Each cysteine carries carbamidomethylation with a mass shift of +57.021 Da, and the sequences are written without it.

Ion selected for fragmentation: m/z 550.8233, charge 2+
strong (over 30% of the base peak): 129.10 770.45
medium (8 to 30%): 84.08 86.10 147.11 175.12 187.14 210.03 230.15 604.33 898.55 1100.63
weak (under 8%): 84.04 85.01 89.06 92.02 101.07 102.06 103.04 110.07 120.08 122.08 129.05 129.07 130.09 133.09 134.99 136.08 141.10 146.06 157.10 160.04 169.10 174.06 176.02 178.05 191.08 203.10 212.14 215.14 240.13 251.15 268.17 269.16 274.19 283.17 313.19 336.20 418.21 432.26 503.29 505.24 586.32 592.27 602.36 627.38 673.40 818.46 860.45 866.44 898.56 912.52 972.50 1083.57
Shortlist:
1) TTKPAVAIGSR (99%)
Formula: C47H85N15O15
Precursor mass error: -2.6 ppm
Intensity explained: 35%
Bond coverage: 7 of 10
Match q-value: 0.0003
Protein: Dolichyl-phosphate beta-glucosyltransferase (ALG5, P40350)
Location: 199-209
Taxon: Saccharomyces cerevisiae
Measured neutral mass: 1099.632 Da
Order taken from the database: I8-S10
Assignments: y8 770.45 | immonium K-NH3 84.08 | immonium L/I 86.10 | y9 898.55 | y1 175.12 | y5 503.29 | y7 673.40 | y6 602.36 | b2 203.10 | b3-H2O 313.19 | y4 432.26 | int. PAV 268.17

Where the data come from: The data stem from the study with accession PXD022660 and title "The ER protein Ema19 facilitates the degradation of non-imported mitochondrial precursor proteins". The study covers Chlamydomonas reinhardtii and Saccharomyces cerevisiae. Sample details: material: cell lysate; medium: full medium with 2% glucose; extract: GFP-Trap co-immunoprecipitation, on-bead tryptic digest. Proteins were digested with trypsin. These spectra were measured on Q Exactive HF. Note that fragments of known charge are reported as if singly charged.